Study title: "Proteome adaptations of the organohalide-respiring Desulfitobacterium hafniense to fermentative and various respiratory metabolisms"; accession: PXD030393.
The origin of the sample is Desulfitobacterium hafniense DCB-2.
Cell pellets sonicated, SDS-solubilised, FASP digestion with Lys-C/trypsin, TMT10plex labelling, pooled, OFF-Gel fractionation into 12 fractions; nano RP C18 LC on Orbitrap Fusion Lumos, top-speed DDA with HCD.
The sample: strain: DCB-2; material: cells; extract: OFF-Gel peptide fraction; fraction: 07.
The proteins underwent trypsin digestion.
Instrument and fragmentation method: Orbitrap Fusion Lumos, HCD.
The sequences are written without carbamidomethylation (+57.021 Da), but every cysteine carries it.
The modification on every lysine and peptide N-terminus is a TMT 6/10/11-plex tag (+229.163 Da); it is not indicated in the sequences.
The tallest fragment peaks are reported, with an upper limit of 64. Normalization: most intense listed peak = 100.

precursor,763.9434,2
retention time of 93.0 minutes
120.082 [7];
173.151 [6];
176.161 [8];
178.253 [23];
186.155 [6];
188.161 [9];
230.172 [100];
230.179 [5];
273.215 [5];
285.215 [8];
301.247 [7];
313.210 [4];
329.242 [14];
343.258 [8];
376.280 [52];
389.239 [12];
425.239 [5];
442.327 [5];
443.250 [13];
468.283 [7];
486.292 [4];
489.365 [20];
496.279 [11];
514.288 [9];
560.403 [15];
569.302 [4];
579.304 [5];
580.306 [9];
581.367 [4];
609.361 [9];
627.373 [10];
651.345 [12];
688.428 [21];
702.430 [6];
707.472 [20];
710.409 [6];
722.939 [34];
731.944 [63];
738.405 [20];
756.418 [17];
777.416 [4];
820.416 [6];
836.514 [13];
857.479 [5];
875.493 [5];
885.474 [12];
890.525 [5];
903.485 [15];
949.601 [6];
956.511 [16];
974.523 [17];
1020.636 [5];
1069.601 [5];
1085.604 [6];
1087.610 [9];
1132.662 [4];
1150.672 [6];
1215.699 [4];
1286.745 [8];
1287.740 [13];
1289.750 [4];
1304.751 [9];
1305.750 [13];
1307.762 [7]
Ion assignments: 230.172 (intact tag), 376.280 (y1), 707.472 (y4), 489.365 (y2), 560.403 (y3), 836.514 (y5), 120.082 (F immonium), 949.601 (y6), 820.416 (b5), 1020.636 (y7)
Likeliest peptide: M[Dioxidation]NALEFAIK
Confidence: good
Molecular formula: C63[13C]8H117N13[15N]2O19S
Precursor mass error: +9.3 ppm
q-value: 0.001
Protein match: Rubrerythrin (Dhaf_2304, B8FTA1)
Observed mass: 1525.872 Da
Order taken from the database: M1-N2